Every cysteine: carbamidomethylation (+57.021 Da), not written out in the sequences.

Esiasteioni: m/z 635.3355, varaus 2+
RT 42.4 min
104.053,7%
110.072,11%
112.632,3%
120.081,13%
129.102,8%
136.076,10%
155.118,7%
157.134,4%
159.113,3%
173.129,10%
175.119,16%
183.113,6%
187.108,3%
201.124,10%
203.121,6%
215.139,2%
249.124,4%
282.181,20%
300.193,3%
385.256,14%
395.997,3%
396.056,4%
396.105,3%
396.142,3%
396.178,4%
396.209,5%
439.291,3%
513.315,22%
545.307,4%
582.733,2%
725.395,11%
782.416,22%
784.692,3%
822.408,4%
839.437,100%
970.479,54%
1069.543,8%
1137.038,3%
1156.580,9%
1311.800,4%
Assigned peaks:
175.119	y1+
385.256	y3+
513.315	y4+
725.395	y6+
782.416	y7+
839.437	y8+
970.479	y9+
1069.543	y10+
1156.580	y11+
201.124	b2+
300.193	b3+
822.408	y8-NH3+
183.113	b2-H2O+
282.181	b3-H2O+
173.129	a2+
159.113	internal SV-CO
187.108	internal SV
104.053	imm M
Plausible peptides:
  ISVMGGPDQPIR [0.99]
Elemental formula: C54H92N16O17S
Calculated mass: 1268.6547 Da
Backbone bonds with an ion: 9 of 11
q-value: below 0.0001
Taxon: Schistosoma mansoni
Observed mass: 1268.656 Da
Order not fixed by the main ion series: P7-D8, P10-I11

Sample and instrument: Species sampled: Schistosoma mansoni. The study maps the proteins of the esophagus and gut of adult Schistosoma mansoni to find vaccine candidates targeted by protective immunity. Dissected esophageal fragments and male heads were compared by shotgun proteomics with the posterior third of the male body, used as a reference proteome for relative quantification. Recorded for this sample: material: esophageal fragment; time: adult, 45 days after mouse infection. Protein cleavage by trypsin.